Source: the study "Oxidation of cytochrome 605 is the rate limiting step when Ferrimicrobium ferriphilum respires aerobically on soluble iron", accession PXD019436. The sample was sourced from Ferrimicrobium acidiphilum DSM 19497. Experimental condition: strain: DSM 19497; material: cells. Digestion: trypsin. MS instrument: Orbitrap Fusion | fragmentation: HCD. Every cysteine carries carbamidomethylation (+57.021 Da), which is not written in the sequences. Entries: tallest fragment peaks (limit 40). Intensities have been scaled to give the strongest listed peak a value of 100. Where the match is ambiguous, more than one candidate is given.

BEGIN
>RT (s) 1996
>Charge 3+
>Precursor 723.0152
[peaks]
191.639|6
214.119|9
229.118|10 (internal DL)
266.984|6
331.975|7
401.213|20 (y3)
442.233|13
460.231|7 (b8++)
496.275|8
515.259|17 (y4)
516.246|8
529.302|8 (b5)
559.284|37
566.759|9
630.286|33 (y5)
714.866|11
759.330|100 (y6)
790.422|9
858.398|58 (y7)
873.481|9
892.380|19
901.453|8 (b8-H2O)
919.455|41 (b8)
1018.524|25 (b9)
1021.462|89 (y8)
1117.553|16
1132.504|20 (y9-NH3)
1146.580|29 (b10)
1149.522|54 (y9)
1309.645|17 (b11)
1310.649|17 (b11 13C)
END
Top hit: AKTDLFNEVQYVEDNPER (prob. 0.99)
Modified residues: none | Chemical formula: C94H143N25O34 | Theoretical neutral mass: 2166.0229 Da | Intensity explained: 77% | Bonds covered: 9 of 17 | From protein: Tryptophan--tRNA ligase (trpS, A0A0D8FX80) | Taxon: Ferrimicrobium acidiphilum | Order not shown by the fragments: A1-L5, F6-E8, P16-R18